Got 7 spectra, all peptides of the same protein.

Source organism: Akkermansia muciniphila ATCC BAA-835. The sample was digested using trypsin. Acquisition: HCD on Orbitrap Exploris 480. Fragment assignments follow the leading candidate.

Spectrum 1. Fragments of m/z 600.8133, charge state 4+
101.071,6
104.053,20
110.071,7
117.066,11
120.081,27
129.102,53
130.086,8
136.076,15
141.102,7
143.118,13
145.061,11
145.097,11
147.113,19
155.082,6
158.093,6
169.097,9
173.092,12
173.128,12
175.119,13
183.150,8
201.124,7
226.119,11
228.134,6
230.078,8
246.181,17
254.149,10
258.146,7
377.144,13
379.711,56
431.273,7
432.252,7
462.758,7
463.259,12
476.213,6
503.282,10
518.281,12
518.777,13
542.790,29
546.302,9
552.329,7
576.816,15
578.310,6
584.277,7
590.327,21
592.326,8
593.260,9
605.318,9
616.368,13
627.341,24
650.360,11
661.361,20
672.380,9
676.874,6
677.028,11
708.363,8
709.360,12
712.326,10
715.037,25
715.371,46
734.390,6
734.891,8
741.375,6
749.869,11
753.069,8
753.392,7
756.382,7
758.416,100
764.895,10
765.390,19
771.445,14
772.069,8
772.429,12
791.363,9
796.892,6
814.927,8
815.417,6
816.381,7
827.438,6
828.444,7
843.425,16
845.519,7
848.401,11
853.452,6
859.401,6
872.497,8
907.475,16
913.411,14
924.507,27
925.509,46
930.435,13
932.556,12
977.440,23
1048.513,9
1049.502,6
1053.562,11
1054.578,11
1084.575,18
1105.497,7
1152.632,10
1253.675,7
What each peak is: 104.053 -> imm. M, 117.066 -> a2, 129.102 -> y1-H2O, 130.086 -> y1-NH3, 136.076 -> imm. Y, 145.061 -> b2, 147.113 -> y1, 246.181 -> y2, 258.146 -> b3, 503.282 -> y5, 576.816 -> y11++, 605.318 -> y17+++, 616.368 -> y6, 627.341 -> y12++, 676.874 -> y13++, 715.037 -> y20+++, 715.371 -> y20+++ 13C, 734.390 -> y14++, 734.891 -> y14++ 13C, 843.425 -> y16++, 845.519 -> y8, 907.475 -> y17++, 1152.632 -> y11, 1253.675 -> y12
Shortlist:
- SGIDTIKSMDVTGYSTKIAGEVK: firm, 99%
Likely interfering peptide: MKIALDVMGGDNAPDINVDGAKR, 4+, precursor 600.81. Ions: 175.119 -> y1, 431.273 -> y4, 546.302 -> y5, 672.380 -> b6, 771.445 -> b7, 872.497 -> y8, 1084.575 -> y10

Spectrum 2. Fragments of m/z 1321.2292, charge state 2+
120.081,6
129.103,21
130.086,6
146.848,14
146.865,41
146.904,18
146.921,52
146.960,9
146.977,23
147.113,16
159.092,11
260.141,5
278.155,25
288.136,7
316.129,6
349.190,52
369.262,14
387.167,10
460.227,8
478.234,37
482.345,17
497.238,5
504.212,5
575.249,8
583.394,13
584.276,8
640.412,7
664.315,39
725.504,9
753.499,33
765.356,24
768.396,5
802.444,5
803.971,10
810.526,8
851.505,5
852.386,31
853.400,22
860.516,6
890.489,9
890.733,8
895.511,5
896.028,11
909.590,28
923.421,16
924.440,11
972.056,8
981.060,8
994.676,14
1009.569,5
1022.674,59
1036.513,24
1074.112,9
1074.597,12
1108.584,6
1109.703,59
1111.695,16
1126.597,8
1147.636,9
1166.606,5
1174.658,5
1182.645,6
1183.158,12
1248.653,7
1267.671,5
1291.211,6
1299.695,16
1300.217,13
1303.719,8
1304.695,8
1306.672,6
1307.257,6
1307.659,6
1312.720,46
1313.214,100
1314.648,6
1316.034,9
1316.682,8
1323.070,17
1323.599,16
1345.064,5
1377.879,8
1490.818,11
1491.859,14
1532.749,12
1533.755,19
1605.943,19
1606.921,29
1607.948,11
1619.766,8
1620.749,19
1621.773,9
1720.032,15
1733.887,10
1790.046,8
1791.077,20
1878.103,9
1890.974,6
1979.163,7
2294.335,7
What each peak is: 129.103 -> y1-H2O, 130.086 -> y1-NH3, 147.113 -> y1, 159.092 -> imm. W, 260.141 -> y2-H2O, 278.155 -> y2, 288.136 -> int TW, 316.129 -> int WE, 349.190 -> y3, 369.262 -> b3, 387.167 -> int WEA, 460.227 -> y4-H2O, 478.234 -> y4, 482.345 -> b4, 497.238 -> int PLGND, 504.212 -> int STWE, 583.394 -> b5, 640.412 -> b6, 664.315 -> y5, 725.504 -> a7, 753.499 -> b7, 765.356 -> y6, 810.526 -> b8, 851.505 -> b17-NH3++, 852.386 -> y7, 909.590 -> b9, 923.421 -> y8, 981.060 -> b20-NH3++, 994.676 -> a10, 1022.674 -> b10, 1036.513 -> y9, 1074.112 -> b21-NH3++, 1109.703 -> b11, 1182.645 -> b23++, 1312.720 -> parent-NH3++, 1313.214 -> parent-NH3++ 13C, 1532.749 -> y14, 1533.755 -> y14 13C, 1605.943 -> b16, 1619.766 -> y15, 1790.046 -> b18
Shortlist:
- RIVITGIGVISPLGNDLASTWEAMK: firm, 99%

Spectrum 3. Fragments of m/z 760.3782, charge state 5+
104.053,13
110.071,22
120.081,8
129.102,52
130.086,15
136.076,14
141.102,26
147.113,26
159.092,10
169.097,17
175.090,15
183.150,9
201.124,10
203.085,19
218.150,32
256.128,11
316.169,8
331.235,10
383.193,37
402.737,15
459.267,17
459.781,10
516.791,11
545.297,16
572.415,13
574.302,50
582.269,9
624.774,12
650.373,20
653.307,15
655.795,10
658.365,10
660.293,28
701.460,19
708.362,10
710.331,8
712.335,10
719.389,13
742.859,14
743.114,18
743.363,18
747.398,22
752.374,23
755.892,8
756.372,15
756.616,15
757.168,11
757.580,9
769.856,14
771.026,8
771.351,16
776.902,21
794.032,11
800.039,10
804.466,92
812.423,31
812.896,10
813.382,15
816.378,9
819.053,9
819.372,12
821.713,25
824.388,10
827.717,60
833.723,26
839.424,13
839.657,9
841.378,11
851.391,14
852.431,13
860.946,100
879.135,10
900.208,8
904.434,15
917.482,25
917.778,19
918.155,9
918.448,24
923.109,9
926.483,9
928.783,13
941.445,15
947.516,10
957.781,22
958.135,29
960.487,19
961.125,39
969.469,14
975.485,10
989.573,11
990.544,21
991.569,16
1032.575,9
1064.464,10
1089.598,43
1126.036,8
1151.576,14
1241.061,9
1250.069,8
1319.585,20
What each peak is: 104.053 -> imm. M, 110.071 -> imm. H, 129.102 -> y1-H2O, 130.086 -> y1-NH3, 136.076 -> imm. Y, 147.113 -> y1, 175.090 -> a2, 203.085 -> b2, 316.169 -> b3, 331.235 -> y3, 383.193 -> int PLGD, 402.737 -> y7++, 516.791 -> y9++, 545.297 -> y10++, 572.415 -> y5, 582.269 -> b5, 650.373 -> y12++, 653.307 -> b6, 655.795 -> b12++, 701.460 -> y6, 710.331 -> b7, 712.335 -> b13++, 769.856 -> b14++, 771.026 -> b21+++, 800.039 -> b22+++, 804.466 -> y7, 813.382 -> a8, 833.723 -> b23+++, 841.378 -> b8, 851.391 -> b15++, 961.125 -> b27+++, 969.469 -> b9, 1032.575 -> y9, 1089.598 -> y10, 1241.061 -> b23-H2O++, 1250.069 -> b23++
Shortlist:
- MALEHAGMKPEDIDYVNTHGTSTPLGDICEIKAIK: firm, 98%

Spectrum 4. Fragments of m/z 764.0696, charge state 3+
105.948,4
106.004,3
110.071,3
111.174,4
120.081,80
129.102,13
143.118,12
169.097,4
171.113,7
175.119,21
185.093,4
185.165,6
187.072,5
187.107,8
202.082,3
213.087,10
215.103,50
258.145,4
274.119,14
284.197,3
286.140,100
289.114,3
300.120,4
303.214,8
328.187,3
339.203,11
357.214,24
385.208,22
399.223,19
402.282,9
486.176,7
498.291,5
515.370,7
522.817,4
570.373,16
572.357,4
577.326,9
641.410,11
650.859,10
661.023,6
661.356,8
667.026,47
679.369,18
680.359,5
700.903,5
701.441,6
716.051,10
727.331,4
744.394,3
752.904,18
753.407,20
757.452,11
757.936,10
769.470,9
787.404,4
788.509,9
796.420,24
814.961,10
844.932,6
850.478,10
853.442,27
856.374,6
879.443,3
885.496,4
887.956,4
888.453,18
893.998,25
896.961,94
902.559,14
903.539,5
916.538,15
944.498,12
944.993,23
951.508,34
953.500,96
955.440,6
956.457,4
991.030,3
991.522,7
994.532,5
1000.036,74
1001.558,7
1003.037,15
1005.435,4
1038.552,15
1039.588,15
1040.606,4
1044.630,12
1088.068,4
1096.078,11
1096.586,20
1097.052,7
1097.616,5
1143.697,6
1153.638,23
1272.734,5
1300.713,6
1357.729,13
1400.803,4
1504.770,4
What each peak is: 110.071 -> imm. H, 120.081 -> imm. F, 143.118 -> int AV-CO, 171.113 -> int AV, 175.119 -> y1, 187.072 -> int DA, 187.107 -> a2, 202.082 -> int SN, 215.103 -> b2, 258.145 -> a3, 284.197 -> int AVL, 286.140 -> b3, 289.114 -> int SNS, 303.214 -> y2, 357.214 -> a4, 385.208 -> b4, 399.223 -> int DAVL, 402.282 -> y3, 498.291 -> b5, 515.370 -> y4, 577.326 -> y11++, 650.859 -> y12++, 679.369 -> y13++, 744.394 -> y14-NH3++, 752.904 -> y14++, 753.407 -> y14++ 13C, 796.420 -> y15++, 844.932 -> y16-NH3++, 853.442 -> y16++, 887.956 -> y17-H2O++, 896.961 -> y17++, 944.498 -> y18-H2O++, 944.993 -> y18-NH3++, 953.500 -> y18++, 1003.037 -> y19++, 1038.552 -> y20++, 1153.638 -> y11, 1300.713 -> y12, 1357.729 -> y13
Shortlist:
- VDAVLSNSFGFGGHNSSVIVKR: firm, 99%
Likely interfering peptide: GSFPDSADLQEVKFQAPVKAR, 3+, precursor 764.07. Ions: 570.373 -> y5, 641.410 -> y6, 769.470 -> y7, 916.538 -> y8, 1044.630 -> y9, 1143.697 -> y10, 1272.734 -> y11, 1400.803 -> y12

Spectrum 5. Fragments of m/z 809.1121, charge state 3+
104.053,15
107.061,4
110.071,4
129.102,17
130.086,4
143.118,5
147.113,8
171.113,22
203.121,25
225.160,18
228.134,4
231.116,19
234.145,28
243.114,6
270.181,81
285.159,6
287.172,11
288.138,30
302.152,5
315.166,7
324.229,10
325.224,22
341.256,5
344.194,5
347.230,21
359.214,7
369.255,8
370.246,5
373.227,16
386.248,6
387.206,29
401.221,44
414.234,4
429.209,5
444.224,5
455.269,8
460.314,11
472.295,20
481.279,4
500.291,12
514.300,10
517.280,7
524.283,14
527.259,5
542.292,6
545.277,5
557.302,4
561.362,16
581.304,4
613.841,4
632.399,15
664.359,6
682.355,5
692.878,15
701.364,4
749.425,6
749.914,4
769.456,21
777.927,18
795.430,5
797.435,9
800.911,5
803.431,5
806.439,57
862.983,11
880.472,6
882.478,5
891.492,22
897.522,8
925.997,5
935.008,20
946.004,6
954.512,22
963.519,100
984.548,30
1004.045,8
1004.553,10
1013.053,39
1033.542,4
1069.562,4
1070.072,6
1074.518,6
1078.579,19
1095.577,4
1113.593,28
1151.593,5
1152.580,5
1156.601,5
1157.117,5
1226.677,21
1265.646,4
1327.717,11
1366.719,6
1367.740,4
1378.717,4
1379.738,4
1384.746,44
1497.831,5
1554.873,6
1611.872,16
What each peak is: 104.053 -> imm. M, 110.071 -> imm. H, 129.102 -> y1-H2O, 130.086 -> y1-NH3, 143.118 -> a2, 147.113 -> y1, 171.113 -> b2, 203.121 -> int VM-CO, 228.134 -> int GIG, 231.116 -> int VM, 234.145 -> y2, 270.181 -> b3, 285.159 -> int GIGG, 288.138 -> int GVM, 315.166 -> int GSGI, 347.230 -> y3, 373.227 -> a4, 387.206 -> int GVMV, 401.221 -> b4, 460.314 -> y4, 472.295 -> a5, 500.291 -> b5, 561.362 -> y5, 613.841 -> y11++, 632.399 -> y6, 664.359 -> y12++, 692.878 -> y13++, 701.364 -> b8, 749.425 -> y14++, 769.456 -> y7, 777.927 -> y15++, 797.435 -> y16-H2O++, 803.431 -> parent-NH3+++, 806.439 -> y16++, 862.983 -> y17++, 891.492 -> y18++, 897.522 -> y8, 925.997 -> y19-H2O++, 935.008 -> y19++, 954.512 -> y20-H2O++, 963.519 -> y20++, 984.548 -> y9, 1004.045 -> y21-H2O++, 1004.553 -> y21-H2O++ 13C, 1013.053 -> y21++, 1069.562 -> y22-H2O++, 1070.072 -> y22-H2O++ 13C, 1078.579 -> y22++, 1095.577 -> y10-H2O, 1113.593 -> y10, 1226.677 -> y11, 1327.717 -> y12, 1384.746 -> y13, 1497.831 -> y14, 1611.872 -> y16
Shortlist:
- IGVMVGSGIGGLGTLESQHATLLSK: firm, 99%

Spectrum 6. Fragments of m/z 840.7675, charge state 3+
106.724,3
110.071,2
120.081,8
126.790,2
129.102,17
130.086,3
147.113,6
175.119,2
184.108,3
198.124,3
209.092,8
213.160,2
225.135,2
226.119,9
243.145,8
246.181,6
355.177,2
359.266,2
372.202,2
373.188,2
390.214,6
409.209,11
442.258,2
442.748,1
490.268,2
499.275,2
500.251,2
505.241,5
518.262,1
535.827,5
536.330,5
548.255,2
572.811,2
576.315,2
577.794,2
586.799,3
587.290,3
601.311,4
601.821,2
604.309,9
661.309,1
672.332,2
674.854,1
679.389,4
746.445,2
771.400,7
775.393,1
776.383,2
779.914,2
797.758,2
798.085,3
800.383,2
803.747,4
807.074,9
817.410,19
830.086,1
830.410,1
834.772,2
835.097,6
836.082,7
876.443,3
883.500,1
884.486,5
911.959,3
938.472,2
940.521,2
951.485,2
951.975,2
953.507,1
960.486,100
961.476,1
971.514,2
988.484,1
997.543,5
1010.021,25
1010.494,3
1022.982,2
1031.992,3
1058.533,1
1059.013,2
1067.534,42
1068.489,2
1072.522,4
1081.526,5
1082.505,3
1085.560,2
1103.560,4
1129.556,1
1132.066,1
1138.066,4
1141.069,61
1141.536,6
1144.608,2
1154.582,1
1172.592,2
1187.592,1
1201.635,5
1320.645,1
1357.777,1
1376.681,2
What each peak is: 110.071 -> imm. H, 120.081 -> imm. F, 129.102 -> y1-H2O, 130.086 -> y1-NH3, 147.113 -> y1, 213.160 -> int VL, 246.181 -> y2, 359.266 -> y3, 442.258 -> y8++, 442.748 -> b8++, 490.268 -> y10-H2O++, 499.275 -> y10++, 572.811 -> y11++, 577.794 -> b11-H2O++, 586.799 -> b11++, 672.332 -> b6, 674.854 -> y13++, 746.445 -> y7, 771.400 -> b7, 775.393 -> y15++, 797.758 -> y23+++, 834.772 -> parent-H2O+++, 835.097 -> parent-NH3+++, 883.500 -> y8, 884.486 -> b8, 940.521 -> y9, 953.507 -> b9-H2O, 971.514 -> b9, 997.543 -> y10, 1022.982 -> b20-H2O++, 1031.992 -> b20++, 1072.522 -> b21-H2O++, 1081.526 -> b21++, 1085.560 -> b10, 1129.556 -> b22-NH3++, 1138.066 -> b22++, 1144.608 -> y11, 1154.582 -> b11-H2O, 1172.592 -> b11, 1187.592 -> b23++, 1201.635 -> y12, 1376.681 -> b13
Shortlist:
- ETRVDAVLSNSFGFGGHNSSVIVK: firm, 99%

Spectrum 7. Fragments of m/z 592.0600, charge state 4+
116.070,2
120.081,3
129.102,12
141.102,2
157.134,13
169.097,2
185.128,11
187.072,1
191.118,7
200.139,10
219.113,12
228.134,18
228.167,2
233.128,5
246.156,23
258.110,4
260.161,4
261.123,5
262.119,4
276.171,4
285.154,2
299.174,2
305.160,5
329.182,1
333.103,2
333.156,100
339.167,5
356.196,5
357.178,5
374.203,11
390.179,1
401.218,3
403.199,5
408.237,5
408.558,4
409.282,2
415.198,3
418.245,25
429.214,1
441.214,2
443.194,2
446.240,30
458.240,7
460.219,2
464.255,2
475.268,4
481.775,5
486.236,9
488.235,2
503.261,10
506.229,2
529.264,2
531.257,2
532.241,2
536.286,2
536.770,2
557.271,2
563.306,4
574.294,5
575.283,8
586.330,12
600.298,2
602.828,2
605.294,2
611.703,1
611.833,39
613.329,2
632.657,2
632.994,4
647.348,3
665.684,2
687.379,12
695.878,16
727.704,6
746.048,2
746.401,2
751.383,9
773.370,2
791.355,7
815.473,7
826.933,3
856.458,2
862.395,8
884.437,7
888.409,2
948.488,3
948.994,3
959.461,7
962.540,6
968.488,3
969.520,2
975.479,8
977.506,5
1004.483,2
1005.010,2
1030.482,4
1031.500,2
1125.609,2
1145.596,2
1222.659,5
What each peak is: 120.081 -> imm. F, 157.134 -> a2, 185.128 -> b2, 246.156 -> y2, 258.110 -> int AGE, 285.154 -> y5-NH3++, 357.178 -> int AGEV, 408.237 -> y7++, 429.214 -> int PAPY, 464.255 -> y12+++, 481.775 -> y8++, 506.229 -> int KDFD, 536.286 -> int PYFK, 536.770 -> b10++, 563.306 -> y9++, 586.330 -> y5, 602.828 -> y10-H2O++, 611.833 -> y10++, 632.657 -> y16+++, 632.994 -> y16+++ 13C, 647.348 -> y11++, 665.684 -> y17+++, 687.379 -> y6, 695.878 -> y12++, 727.704 -> y19+++, 751.383 -> y20+++, 815.473 -> y7, 826.933 -> y14++, 884.437 -> y15++, 948.488 -> y16++, 948.994 -> y16++ 13C, 962.540 -> y8, 975.479 -> b9, 1125.609 -> y9, 1222.659 -> y10
Shortlist:
- IAGEVKDFDPAPYFKTPKDAR: firm, 98%

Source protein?
3-oxoacyl-[acyl-carrier-protein] synthase 2 (Amuc_1327, B2UKM8).

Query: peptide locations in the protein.
RIVITGIGVISPLGNDLASTWEAMK (5-29), SGIDTIKSMDVTGYSTKIAGEVK (33-55), IAGEVKDFDPAPYFKTPKDAR (50-70), IGVMVGSGIGGLGTLESQHATLLSK (102-126), MALEHAGMKPEDIDYVNTHGTSTPLGDICEIKAIK (287-321), ETRVDAVLSNSFGFGGHNSSVIVK (389-412), VDAVLSNSFGFGGHNSSVIVKR (392-413).

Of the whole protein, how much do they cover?
Together they cover 148 out of 415 residues (36%).